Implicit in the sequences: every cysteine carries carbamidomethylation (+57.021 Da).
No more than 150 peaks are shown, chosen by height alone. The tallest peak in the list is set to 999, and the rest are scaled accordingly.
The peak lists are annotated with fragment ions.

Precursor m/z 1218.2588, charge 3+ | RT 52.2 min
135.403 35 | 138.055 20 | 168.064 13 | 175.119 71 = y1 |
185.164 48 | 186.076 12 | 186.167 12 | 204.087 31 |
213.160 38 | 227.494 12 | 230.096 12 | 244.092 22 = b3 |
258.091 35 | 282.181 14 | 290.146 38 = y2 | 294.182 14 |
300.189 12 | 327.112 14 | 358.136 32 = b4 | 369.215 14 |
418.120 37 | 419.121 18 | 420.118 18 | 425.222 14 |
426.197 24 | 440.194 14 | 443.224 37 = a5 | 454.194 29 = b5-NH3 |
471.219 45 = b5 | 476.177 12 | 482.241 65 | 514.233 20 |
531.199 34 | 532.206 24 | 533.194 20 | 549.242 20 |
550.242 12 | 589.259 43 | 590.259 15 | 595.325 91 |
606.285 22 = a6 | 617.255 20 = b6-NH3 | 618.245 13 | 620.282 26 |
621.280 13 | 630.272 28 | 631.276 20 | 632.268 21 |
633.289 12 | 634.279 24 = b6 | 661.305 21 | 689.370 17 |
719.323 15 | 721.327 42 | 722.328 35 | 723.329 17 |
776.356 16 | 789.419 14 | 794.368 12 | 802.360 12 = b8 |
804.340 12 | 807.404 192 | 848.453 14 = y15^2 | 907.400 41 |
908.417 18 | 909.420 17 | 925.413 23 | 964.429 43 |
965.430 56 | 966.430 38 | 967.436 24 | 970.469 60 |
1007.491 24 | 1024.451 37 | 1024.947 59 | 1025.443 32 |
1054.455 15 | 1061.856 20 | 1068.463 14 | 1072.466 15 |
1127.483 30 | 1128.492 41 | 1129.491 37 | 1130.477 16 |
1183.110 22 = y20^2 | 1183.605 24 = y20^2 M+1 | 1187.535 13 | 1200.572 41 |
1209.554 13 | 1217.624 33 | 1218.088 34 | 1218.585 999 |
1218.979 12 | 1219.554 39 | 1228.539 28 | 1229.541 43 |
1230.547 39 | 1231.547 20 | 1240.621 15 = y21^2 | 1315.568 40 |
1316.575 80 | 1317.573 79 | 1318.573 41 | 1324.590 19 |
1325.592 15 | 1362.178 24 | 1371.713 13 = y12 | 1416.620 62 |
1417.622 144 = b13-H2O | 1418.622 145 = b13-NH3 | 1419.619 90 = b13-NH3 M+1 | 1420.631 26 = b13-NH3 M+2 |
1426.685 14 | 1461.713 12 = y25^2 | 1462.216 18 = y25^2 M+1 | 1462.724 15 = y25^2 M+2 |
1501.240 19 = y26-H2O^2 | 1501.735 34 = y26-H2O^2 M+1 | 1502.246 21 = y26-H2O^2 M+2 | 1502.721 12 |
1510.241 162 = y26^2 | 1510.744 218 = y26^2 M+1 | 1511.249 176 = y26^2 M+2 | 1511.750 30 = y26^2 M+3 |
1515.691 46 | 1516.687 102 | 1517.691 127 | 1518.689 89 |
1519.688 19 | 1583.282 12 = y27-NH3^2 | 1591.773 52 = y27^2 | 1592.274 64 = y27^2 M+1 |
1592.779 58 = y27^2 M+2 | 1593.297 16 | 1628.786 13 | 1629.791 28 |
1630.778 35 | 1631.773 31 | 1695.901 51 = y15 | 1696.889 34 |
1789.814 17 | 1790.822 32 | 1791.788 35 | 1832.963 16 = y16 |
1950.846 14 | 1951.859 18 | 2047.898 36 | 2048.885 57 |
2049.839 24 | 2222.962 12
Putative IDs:
1. GGENIYPAELEDFFHTHPQVQEVQVVGVKDDR | 90%
Modified residues: none
Molecular formula: C162H242N44O53
Precursor mass error: -1.3 ppm
Explained intensity: 29%
Backbone bonds with an ion: 13 of 31
Organism: Bos taurus
Measured neutral mass: 3651.755 Da

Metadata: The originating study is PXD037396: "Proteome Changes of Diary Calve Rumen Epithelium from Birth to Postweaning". The sample derives from Bos taurus. Experimental condition: strain: Holstein; material: rumen epithelium. The peptides result from digestion with trypsin. Note that the data were acquired on Q Exactive HF with HCD fragmentation.